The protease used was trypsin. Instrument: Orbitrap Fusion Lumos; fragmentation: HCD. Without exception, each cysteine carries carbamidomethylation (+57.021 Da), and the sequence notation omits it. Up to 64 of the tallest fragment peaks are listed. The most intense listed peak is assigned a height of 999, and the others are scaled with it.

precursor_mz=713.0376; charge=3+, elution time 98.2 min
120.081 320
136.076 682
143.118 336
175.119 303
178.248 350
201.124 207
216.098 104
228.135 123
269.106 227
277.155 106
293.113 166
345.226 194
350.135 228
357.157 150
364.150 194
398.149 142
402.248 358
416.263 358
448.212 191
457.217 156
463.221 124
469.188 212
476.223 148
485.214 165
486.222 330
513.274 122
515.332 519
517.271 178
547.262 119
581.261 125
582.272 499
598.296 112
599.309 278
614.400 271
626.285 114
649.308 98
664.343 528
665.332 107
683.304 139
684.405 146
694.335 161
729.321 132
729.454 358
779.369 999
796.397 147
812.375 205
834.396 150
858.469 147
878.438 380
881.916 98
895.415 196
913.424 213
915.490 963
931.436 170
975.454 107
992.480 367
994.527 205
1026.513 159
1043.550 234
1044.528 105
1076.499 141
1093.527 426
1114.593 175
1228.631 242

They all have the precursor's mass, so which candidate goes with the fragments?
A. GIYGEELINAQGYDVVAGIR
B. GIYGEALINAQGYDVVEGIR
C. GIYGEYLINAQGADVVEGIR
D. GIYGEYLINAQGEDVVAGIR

(D)
Matching b and y ions: 5 for A, 2 for B, 9 for C and 12 for D.

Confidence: 99%
What each peak is:
136.08  imm(Y)
143.12  a2
175.12  y1
228.14  internal VAG
345.23  y3
350.14  internal YGE
416.26  y4
463.22  internal IYGE
513.27  y10-H2O(2+)
515.33  y5
614.40  y6
683.30  b6
796.40  b7
858.47  y8
915.49  y9
1043.55  y10
1114.59  y11
1228.63  y12